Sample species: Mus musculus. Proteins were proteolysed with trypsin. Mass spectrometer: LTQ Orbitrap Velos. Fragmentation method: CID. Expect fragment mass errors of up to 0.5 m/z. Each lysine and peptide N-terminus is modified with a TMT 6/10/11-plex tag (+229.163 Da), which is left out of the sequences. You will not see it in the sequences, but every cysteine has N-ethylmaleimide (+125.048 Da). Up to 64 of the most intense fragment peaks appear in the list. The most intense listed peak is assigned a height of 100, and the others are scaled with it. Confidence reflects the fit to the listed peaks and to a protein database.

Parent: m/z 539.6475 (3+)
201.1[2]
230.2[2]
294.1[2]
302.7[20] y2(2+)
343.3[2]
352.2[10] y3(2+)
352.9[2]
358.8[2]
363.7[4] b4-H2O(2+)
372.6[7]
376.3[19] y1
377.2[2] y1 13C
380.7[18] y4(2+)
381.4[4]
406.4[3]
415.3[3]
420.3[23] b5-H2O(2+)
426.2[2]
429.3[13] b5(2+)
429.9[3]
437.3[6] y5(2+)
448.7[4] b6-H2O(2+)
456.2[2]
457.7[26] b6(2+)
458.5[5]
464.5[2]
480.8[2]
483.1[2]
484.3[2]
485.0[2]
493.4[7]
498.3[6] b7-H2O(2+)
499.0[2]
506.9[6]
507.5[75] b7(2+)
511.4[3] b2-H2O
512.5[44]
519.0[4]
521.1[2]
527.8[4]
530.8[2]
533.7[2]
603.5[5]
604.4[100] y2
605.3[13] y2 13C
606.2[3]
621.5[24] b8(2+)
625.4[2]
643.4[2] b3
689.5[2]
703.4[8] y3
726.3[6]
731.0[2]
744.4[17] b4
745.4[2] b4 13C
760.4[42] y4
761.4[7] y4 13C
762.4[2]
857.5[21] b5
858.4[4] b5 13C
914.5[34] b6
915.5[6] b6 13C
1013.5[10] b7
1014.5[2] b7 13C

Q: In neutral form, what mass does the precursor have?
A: It is 1615.921 Da, since (m/z − 1.00728) × 3 gives that value.

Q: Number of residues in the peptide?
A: Its length is 9 residues.

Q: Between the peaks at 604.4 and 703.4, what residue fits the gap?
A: Here the gap is 99.0, a match for valine (V) with its residue mass of 99.1.

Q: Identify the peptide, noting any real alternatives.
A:
1. LWNTLGVCK | 99%

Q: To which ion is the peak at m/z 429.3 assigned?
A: Peak m/z 429.3 -> b5(2+): the first 5 residues (LWNTL), charge 2+.

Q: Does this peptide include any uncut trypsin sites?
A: No missed cleavages.